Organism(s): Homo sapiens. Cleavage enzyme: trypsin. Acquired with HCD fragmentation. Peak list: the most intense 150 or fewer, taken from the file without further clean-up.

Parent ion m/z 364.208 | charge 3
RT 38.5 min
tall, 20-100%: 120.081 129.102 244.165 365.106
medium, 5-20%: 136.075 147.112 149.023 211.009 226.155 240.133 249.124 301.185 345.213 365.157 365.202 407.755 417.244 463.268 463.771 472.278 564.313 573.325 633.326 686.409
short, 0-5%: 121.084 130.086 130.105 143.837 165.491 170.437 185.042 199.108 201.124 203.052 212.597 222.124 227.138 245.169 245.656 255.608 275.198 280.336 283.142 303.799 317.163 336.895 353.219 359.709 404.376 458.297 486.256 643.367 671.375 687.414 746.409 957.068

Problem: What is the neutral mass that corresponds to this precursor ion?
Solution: With 1.00728 as the proton mass, (m/z − 1.00728) × 3 = 1089.602 Da.

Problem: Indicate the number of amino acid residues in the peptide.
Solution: Its length is 9 residues.

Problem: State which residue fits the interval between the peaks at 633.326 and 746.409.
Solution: The residue matching the gap of 113.083 is leucine or isoleucine (L/I), residue mass 113.084.

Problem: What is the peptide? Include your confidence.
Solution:
1) FEKLDITPK: 0.99

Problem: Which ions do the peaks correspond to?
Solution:
- 120.081: imm(F)
- 121.084: imm(F) isotope
- 129.102: y1-H2O
- 130.086: y1-NH3
- 130.105: y1-H2O isotope
- 147.112: y1
- 199.108: int. TP
- 226.155: y2-H2O
- 227.138: y2-NH3
- 244.165: y2
- 245.169: y2 isotope
- 249.124: a2
- 317.163: b5^2+
- 345.213: y3
- 407.755: y7^2+
- 458.297: y4
- 463.268: y8-H2O^2+
- 463.771: y8-H2O^2+ isotope
- 472.278: y8^2+
- 486.256: int. EKLD
- 573.325: y5
- 633.326: b5
- 686.409: y6
- 687.414: y6 isotope
- 746.409: b6

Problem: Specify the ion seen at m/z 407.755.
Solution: m/z 407.755: y7^2+, the last 7 residues (KLDITPK), charge 2+.

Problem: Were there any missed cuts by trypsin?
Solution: 1, namely after K3.

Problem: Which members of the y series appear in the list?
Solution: y1, y2, y3, y4, y5, y6, y7 and y8.